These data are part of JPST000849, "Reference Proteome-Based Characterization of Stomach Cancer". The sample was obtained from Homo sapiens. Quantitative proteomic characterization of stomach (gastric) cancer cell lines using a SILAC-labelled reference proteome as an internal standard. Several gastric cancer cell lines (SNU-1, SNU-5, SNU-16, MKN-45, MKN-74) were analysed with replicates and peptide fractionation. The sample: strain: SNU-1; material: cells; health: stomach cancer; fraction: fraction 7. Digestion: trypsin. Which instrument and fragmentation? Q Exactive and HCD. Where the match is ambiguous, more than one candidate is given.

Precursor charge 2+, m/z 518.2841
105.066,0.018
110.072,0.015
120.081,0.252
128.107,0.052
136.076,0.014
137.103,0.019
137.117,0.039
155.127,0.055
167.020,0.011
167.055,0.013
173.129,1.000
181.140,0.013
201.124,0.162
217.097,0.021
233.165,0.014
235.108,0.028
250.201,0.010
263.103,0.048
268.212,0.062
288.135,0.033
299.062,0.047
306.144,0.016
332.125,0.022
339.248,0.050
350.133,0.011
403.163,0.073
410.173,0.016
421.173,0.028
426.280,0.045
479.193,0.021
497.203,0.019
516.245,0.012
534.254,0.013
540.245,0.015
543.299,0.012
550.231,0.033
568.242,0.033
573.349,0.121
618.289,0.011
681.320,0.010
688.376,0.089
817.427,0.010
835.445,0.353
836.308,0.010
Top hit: SIFDFSALK[+8.0142] (confidence 99%)
PTMs: a heavy SILAC label on K9; Chemical formula: C43[13C]6H74N8[15N]2O14; Precursor error: +0.8 ppm; Intensity explained: 84%; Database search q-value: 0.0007; Protein match: Phosphoglucomutase-1 (PGM1, P36871); Protein positions: 201-209; Observed mass: 1034.554 Da; Residues the ladder does not order: S1-I2
Annotation: {"y1": 155.127, "y2": 268.212, "y3": 339.248, "y4": 426.280, "y5": 573.349, "y6": 688.376, "y7": 835.445, "b2": 201.124, "y1-H2O": 137.117, "y2-H2O": 250.201, "y7-H2O": 817.427, "a2": 173.129, "int. FS-H2O": 217.097, "int. FS": 235.108, "int. FD": 263.103, "int. FSA-H2O": 288.135, "int. FSA": 306.144, "int. DFS-H2O": 332.125, "int. DFS": 350.133, "int. FDF": 410.173, "int. DFSA": 421.173, "int. FDFS": 497.203, "immonium F": 120.081}